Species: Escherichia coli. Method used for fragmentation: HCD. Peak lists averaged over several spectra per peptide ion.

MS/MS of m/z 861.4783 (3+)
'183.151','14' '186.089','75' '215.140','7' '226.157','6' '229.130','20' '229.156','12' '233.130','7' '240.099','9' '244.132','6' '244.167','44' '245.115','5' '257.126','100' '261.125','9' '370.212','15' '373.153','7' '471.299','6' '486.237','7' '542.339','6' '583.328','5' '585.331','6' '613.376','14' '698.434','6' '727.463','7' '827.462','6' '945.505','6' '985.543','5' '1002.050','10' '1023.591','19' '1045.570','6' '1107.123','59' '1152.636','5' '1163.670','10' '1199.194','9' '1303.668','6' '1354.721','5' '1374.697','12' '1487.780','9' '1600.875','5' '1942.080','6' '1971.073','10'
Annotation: {"244.167": "y2", "585.331": "y5", "698.434": "y6", "827.462": "y7", "1023.591": "y9", "1152.636": "y10", "1303.668": "y11", "1374.697": "y12", "1487.780": "y13", "1600.875": "y14", "945.505": "y17++", "1002.050": "y18++", "1107.123": "y20++", "1163.670": "y21++", "1199.194": "y22++", "186.089": "b2", "257.126": "b3", "370.212": "b4", "226.157": "y2-H2O", "240.099": "b3-NH3", "229.130": "a3", "471.299": "int. PILF", "542.339": "int. PILFA", "613.376": "int. PILFAA"}
Best candidate: NAALPILFAALLAEEPVEIQNVPK, carrying a sodium ion in place of a proton (+21.982 Da) at an undetermined site
Conf.: 0.99
Protein match: UDP-N-acetylglucosamine 1-carboxyvinyltransferase (murA, P0A749); Protein positions: 23-46